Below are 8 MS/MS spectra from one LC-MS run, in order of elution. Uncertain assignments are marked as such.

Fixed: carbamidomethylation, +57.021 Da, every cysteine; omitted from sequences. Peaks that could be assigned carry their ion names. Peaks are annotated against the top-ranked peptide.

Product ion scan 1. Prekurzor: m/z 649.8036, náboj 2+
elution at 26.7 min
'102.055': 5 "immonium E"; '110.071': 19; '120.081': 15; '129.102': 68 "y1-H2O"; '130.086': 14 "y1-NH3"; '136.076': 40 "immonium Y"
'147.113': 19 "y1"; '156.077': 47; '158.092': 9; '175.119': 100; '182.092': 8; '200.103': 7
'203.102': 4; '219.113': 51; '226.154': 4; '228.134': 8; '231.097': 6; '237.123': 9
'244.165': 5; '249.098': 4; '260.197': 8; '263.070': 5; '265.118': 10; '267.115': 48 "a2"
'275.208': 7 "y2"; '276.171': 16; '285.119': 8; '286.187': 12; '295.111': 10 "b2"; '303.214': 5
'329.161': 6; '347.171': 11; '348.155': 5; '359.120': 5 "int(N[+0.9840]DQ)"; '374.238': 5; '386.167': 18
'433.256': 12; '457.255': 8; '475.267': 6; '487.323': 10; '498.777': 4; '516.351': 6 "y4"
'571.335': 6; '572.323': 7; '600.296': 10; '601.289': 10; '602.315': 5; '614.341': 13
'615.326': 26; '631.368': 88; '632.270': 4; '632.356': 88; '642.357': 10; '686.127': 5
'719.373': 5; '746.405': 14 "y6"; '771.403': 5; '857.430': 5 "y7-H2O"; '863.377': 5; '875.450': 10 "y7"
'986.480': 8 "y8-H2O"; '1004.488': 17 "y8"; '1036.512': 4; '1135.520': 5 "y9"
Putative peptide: YMEEN[+0.9840]DQLKK
Confidence: 98%

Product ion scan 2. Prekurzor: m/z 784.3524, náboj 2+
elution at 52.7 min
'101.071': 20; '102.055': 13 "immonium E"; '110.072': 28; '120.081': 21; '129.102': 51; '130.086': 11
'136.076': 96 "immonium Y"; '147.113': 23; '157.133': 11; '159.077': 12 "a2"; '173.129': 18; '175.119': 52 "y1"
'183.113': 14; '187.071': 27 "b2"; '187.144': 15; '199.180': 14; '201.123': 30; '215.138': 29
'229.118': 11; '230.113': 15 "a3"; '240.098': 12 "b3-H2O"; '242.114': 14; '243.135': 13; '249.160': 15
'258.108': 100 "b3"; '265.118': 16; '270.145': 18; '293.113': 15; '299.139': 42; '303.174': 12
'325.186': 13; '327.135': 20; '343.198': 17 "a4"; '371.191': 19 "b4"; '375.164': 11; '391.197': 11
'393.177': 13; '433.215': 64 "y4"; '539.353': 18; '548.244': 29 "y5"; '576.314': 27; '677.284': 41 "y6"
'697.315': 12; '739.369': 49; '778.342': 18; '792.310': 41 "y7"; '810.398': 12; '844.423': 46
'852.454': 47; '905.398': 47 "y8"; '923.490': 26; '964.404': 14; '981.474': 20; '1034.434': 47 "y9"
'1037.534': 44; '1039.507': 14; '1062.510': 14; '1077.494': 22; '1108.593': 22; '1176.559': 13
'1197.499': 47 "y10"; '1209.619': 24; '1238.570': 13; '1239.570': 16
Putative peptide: ADALYELDEN[+0.9840]GNSR
Confidence: 99%

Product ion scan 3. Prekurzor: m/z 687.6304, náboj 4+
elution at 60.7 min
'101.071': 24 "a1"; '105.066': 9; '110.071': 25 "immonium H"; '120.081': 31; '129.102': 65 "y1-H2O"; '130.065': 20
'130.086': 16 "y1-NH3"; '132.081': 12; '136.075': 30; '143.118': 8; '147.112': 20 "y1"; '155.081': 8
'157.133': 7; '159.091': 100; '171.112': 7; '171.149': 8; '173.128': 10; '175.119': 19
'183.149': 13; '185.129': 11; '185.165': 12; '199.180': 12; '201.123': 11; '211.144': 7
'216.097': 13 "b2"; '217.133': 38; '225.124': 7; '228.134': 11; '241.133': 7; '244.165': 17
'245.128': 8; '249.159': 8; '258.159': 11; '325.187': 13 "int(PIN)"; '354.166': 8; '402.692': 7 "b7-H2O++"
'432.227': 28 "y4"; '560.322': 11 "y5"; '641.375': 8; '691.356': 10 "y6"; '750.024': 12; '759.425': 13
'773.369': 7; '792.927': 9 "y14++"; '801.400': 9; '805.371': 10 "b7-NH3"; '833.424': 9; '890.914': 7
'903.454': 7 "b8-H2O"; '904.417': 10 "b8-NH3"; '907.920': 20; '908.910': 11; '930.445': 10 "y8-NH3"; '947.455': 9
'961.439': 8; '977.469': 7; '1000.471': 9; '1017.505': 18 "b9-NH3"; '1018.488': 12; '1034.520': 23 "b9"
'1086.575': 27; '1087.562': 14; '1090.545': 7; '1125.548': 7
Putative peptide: QSIQHNNVLKPINLLSQQMKPGMK isolated at M+1
Confidence: 80%
Other candidates: QSIQHN[+0.9840]NVLKPINLLSQQMKPGMK, 5%

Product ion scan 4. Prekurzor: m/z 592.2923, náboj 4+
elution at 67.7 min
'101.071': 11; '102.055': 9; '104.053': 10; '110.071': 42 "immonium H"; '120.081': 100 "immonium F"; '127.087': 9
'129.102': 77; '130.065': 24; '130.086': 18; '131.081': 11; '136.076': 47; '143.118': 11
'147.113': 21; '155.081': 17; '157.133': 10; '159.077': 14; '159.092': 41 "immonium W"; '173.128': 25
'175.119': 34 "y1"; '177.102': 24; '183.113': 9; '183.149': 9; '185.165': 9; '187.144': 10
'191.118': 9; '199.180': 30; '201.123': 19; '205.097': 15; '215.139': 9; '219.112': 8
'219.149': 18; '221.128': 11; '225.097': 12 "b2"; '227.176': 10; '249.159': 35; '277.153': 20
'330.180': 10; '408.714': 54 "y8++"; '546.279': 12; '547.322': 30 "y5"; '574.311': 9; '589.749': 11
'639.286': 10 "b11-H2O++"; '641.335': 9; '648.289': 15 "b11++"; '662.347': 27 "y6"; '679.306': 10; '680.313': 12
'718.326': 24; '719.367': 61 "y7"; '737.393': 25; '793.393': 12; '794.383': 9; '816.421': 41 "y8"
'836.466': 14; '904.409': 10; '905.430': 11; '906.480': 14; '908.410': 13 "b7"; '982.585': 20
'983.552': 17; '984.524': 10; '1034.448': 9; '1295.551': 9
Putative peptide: SHVHFWNWSGGVGVPGN[+0.9840]GTLTR
Confidence: 90%

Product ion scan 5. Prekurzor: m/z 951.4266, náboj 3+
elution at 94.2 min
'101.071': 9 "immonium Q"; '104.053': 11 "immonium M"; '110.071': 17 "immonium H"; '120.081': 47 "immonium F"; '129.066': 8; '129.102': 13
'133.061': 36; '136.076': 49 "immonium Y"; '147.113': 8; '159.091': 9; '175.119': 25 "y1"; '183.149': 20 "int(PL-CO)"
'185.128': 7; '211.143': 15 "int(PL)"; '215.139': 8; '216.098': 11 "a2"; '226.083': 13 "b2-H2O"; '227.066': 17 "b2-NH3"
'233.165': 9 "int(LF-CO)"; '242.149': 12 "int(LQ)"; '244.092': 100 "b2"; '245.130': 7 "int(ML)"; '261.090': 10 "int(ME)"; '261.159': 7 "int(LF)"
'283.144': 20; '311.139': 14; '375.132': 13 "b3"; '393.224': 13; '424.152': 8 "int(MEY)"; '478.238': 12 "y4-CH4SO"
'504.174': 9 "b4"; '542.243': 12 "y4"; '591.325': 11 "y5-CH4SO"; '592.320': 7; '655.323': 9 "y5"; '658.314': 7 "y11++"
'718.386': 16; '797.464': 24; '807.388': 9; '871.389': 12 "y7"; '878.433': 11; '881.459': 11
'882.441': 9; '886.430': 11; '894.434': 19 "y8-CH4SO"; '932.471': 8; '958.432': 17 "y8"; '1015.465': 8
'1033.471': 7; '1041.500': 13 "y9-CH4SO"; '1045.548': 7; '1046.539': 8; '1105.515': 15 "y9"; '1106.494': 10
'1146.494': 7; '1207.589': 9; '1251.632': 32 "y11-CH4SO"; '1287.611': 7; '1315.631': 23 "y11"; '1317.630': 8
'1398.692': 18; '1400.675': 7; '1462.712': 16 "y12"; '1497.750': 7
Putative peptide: DQMEYMLQN[+0.9840]HVFPLFSSELGYM[+15.9949]R
Confidence: 65%
Other candidates: DQMEYMLQ[+0.9840]NHVFPLFSSELGYM[+15.9949]R, 15%; DQMEYMLQNHVFPLFSSELGYM[+15.9949]R isolated at M+1, 10%

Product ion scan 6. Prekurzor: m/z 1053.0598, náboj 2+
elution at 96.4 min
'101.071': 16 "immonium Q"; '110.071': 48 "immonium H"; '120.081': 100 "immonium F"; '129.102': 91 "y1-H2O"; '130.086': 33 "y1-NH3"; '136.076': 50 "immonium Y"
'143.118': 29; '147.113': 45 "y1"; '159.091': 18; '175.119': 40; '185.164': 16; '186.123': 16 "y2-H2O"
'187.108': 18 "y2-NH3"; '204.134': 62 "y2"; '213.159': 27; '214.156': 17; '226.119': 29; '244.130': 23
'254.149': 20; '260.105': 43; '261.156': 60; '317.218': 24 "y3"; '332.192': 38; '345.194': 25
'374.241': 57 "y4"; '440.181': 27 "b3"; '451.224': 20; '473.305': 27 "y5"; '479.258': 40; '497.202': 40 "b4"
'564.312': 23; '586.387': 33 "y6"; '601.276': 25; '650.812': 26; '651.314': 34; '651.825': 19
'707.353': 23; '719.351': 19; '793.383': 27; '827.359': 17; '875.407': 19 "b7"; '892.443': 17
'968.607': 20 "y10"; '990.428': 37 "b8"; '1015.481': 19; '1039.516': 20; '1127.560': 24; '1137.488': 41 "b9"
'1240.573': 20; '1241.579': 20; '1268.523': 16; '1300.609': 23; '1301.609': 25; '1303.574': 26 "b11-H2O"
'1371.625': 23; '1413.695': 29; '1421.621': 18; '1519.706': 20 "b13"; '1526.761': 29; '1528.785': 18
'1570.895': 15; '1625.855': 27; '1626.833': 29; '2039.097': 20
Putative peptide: [+27.9949]-TFYGLHQDFPSVVLVGLGK
Confidence: 85%

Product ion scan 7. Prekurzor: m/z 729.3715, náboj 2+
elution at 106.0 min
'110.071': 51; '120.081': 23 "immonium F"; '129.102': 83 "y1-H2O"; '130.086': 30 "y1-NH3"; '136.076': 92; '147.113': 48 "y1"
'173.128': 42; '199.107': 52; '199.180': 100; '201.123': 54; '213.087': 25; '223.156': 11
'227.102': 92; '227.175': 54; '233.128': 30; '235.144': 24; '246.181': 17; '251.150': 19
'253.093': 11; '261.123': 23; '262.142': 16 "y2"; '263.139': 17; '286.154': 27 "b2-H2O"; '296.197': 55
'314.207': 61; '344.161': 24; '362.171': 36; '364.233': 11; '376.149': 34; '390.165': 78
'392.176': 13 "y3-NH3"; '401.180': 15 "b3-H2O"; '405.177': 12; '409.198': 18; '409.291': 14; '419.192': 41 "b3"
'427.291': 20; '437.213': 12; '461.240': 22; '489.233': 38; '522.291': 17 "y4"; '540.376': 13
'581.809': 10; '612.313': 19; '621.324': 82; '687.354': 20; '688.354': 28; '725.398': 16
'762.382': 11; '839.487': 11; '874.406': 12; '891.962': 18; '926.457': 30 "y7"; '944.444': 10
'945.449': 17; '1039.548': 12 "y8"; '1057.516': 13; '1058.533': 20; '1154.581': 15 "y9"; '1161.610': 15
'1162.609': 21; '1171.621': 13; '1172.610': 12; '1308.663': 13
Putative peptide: [+27.9949]-FKDIFQEIFDK
Confidence: 80%

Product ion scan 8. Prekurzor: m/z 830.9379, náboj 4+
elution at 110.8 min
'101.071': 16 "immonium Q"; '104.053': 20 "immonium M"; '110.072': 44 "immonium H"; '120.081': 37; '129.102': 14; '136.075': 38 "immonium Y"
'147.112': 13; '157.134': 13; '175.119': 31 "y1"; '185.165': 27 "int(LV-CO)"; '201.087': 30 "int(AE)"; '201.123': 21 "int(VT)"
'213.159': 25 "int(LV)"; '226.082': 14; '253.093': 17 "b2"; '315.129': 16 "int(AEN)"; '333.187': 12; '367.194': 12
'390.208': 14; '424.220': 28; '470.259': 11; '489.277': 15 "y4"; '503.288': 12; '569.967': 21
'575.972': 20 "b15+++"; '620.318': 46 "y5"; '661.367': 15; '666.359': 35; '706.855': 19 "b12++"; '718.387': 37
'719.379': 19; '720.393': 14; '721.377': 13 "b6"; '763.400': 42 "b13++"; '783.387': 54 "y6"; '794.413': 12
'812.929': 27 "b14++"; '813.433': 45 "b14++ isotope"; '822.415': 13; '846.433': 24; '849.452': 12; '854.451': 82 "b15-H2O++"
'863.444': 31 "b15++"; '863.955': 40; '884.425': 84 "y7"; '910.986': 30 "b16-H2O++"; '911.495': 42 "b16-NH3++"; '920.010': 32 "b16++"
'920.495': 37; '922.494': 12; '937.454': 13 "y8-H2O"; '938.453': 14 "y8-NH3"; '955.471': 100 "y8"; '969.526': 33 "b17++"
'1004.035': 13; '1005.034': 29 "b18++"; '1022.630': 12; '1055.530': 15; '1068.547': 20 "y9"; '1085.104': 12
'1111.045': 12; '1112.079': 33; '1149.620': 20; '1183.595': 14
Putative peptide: HDLINQLQQNHALVTLVAENLATYMNSIR isolated at M+1
Confidence: 85%
Other candidates: HDLINQLQQNHALVTLVAEN[+0.9840]LATYMNSIR, 10%

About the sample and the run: Biological source: Homo sapiens. Protein cleavage by trypsin. Tandem mass spectra were obtained on Q Exactive Plus by means of HCD fragmentation.